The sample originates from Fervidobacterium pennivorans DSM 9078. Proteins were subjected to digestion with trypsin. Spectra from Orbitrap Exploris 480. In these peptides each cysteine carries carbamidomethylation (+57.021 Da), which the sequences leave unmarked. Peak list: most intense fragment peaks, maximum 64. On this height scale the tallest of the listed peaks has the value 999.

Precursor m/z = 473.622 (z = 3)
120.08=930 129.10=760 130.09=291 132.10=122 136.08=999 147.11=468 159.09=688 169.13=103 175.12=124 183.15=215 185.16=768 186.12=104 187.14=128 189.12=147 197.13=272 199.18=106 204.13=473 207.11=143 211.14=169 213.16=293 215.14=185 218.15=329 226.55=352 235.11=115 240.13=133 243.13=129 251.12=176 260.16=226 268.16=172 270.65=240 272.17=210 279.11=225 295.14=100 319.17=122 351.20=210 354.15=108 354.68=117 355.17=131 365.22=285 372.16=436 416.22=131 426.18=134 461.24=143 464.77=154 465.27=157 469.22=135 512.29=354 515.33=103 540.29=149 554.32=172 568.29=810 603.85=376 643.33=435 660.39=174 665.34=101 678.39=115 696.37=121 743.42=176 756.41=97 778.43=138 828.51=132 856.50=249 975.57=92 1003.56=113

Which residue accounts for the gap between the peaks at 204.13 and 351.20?
The peaks are 147.07 apart, matching phenylalanine (F) with residue mass 147.07.

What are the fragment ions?
147.11 y1 +K, 204.13 y2 +G, 351.20 y3 +F, 554.32 y9++, 603.85 y10++ +V, 660.39 y11++ +L, 213.16 b2 +VL, 129.10 y1-H2O, 130.09 y1-NH3, 186.12 y2-H2O, 185.16 a2, 120.08 F immonium, 136.08 Y immonium

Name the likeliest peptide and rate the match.
VLVYRLPNLFGK
Certainty: confident, 99%

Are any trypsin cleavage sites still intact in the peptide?
Uncut after R5; total 1.

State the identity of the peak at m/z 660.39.
Assignment for m/z 660.39: y11++, i.e. the last 11 residues (LVYRLPNLFGK), charge 2+.

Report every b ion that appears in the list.
b2.